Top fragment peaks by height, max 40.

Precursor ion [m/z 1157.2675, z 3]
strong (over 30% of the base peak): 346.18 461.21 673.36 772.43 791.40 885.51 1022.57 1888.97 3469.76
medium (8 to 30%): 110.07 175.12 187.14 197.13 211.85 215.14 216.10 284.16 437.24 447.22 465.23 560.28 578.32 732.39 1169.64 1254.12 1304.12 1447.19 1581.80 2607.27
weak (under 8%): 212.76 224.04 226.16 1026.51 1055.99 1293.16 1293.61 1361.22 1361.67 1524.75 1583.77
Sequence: LTSYITALTGPKLEGEVDGPEEFHLVIVDNGR (high, 99%)
Molecular formula: C155H245N39O51
Calculated monoisotopic mass: 3468.7777 Da
Bonds covered: 16 of 31
Protein: Lactate utilization protein B (lutB, O07021)
Protein positions: 268-299
Protein's organism: Bacillus subtilis
Precursor neutral mass: 3468.781 Da
Stretches of unproven order: L1-T2, S3-Y4, T6-L8, T9-L13, E14-D18, P20-E22, N30-G31
Fragment matches: 346.18 [y3], 3469.76 [precursor], 772.43 [y7], 673.36 [y6], 885.51 [y8], 791.40 [y14++], 1022.57 [y9], 461.21 [y4], 1888.97 [b18], 560.28 [y5], 284.16 [b3-H2O], 447.22 [b4-H2O], 1581.80 [y14], 2607.27 [y24], 110.07 [imm(H)], 465.23 [b4], 215.14 [b2], 1169.64 [y10], 197.13 [b2-H2O], 187.14 [a2], 437.24 [a4], 732.39 [b7-H2O], 578.32 [b5], 175.12 [y1], 226.16 [internal PK], 1293.16 [b24++], 1524.75 [y13], 1055.99 [y19++]

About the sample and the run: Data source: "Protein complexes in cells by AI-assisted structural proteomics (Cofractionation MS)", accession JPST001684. Organism of origin: Bacillus subtilis subsp. subtilis str. 168. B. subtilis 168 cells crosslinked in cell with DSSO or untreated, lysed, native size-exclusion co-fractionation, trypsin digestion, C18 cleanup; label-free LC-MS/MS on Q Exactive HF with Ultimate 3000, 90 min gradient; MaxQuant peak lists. Conditions of this sample: strain: 168. The proteins were cleaved with trypsin.